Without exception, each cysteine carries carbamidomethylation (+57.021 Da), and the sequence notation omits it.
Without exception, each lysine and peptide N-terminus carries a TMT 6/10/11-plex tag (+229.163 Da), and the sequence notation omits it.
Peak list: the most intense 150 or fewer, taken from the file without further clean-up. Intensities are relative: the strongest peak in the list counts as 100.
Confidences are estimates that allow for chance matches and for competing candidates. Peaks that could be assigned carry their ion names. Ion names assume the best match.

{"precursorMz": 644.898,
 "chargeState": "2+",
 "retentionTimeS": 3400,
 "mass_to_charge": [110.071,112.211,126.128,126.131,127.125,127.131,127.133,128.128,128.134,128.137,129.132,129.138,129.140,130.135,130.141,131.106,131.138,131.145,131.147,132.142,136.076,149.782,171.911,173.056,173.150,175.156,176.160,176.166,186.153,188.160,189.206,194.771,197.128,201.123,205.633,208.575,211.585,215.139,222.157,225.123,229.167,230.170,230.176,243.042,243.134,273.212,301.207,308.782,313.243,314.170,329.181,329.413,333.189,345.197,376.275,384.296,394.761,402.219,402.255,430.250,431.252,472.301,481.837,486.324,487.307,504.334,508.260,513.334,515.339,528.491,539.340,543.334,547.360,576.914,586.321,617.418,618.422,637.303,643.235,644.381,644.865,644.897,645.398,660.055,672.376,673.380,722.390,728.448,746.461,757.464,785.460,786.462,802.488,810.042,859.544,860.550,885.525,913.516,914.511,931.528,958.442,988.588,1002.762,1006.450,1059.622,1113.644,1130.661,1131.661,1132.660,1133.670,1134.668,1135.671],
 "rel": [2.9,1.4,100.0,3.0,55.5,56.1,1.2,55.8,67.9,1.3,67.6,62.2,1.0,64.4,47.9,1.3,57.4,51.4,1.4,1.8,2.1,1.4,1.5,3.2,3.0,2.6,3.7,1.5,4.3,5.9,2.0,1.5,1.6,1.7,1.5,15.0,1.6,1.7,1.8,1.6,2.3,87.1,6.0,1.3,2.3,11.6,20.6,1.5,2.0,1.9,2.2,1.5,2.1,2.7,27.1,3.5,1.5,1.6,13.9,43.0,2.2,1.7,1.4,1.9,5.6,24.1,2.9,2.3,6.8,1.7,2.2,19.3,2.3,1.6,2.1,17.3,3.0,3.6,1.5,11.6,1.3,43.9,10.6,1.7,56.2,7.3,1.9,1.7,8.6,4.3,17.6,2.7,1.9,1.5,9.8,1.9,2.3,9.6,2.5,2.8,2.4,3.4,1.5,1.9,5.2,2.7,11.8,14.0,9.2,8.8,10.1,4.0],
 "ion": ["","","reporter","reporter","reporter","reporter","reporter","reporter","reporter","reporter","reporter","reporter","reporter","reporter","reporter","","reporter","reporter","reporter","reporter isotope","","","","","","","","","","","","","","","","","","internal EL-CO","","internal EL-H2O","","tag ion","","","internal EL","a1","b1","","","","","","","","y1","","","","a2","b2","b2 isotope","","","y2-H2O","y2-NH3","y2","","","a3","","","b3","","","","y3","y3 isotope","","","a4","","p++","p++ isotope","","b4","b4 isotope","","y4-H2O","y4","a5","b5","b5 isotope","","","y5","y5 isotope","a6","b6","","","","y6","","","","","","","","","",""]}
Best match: AELELQK
Certainty: 60%
Alternative assignments: AELEIQK (prob. 40%)
The I/L forms fit the peaks equally well.

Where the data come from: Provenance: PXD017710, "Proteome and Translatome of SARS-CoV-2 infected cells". Sample origin: Homo sapiens. Recorded for this sample: run type: fraction series; material: cells; fraction: 3. For digestion, trypsin was used. Acquisition details: instrument Q Exactive HF, fragmentation HCD.